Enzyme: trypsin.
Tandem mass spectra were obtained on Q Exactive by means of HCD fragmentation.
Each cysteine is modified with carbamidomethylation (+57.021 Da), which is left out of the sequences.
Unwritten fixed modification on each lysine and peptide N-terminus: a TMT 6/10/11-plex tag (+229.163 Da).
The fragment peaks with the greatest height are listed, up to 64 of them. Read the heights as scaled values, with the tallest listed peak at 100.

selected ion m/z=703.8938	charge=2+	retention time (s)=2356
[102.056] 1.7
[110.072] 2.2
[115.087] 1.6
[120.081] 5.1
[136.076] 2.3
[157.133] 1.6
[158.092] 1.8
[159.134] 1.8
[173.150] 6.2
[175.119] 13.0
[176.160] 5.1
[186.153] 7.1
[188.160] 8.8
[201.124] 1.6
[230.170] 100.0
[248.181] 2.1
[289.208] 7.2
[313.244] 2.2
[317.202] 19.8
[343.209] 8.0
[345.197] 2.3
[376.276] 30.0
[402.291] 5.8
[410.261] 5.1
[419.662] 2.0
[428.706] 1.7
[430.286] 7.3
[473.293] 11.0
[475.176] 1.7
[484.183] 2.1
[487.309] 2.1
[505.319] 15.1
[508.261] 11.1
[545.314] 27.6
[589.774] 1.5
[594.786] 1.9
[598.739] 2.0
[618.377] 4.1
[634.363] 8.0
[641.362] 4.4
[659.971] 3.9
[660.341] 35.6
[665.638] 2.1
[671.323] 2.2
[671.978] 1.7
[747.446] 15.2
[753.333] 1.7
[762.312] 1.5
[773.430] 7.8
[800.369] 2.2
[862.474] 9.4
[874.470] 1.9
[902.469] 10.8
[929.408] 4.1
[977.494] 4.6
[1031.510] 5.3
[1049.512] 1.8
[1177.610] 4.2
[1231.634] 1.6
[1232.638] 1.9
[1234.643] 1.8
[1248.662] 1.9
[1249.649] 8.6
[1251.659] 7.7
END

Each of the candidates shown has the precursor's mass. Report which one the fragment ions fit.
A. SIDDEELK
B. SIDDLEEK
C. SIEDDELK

SIDDLEEK, labeled B.

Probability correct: 0.99
Fragment annotation: y1 (376.276), y2 (505.319), y3 (634.363), y4 (747.446), y5 (862.474), y6 (977.494), b1 (317.202), b2 (430.286), b3 (545.314), b4 (660.341), b5 (773.430), b6 (902.469), b7 (1031.510), y2-H2O (487.309), a1 (289.208), a2 (402.291), a6 (874.470), immonium E (102.056), cleaved tag (230.170)